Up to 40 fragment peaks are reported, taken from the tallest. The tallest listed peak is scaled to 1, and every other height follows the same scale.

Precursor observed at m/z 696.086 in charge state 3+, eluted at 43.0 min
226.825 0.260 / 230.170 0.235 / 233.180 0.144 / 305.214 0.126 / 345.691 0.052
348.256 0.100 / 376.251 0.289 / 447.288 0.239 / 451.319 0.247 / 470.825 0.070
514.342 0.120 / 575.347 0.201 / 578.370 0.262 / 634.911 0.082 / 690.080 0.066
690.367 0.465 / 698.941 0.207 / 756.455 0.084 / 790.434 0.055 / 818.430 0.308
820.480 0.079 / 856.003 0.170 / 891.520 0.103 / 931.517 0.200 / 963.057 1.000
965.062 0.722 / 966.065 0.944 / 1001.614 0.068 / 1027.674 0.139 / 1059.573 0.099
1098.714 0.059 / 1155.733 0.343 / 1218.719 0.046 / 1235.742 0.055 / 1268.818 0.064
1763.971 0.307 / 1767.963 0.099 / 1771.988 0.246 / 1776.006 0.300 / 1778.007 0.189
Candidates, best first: {"(+304.21)-AAQDQIGASGK(+304.21)K(+304.21)": "high"}
Modified residues: a TMTpro tag on the N-terminus, a TMTpro tag on K11 and a TMTpro tag on K12 | Elemental formula: C72[13C]21H159N19[15N]6O27 | Calculated monoisotopic mass: 2085.2364 Da | Explained intensity: 46% | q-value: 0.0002 | From protein: oxoglutarate dehydrogenase (succinyl-transferring) (sucA, Q6MJP2) | Residues: 300-311
Marked peaks: {"451.319": "y1", "470.825": "y3²⁺", "1027.674": "y4", "514.342": "y4²⁺", "1098.714": "y5", "1155.733": "y6", "578.370": "y6²⁺", "1268.818": "y7", "634.911": "y7²⁺", "698.941": "y8²⁺", "756.455": "y9²⁺", "820.480": "y10²⁺", "856.003": "y11²⁺", "376.251": "b1", "447.288": "b2", "575.347": "b3", "690.367": "b4", "818.430": "b5", "931.517": "b6", "1059.573": "b8", "348.256": "a1", "790.434": "a5", "690.080": "p-H2O³⁺", "305.214": "whole tag"}

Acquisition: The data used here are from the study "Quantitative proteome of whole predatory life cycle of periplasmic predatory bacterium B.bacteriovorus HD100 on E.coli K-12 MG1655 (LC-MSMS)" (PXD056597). Organism of origin: Bdellovibrio bacteriovorus HD100. Peptides were produced with trypsin as the protease. Data were collected on Orbitrap Fusion Lumos.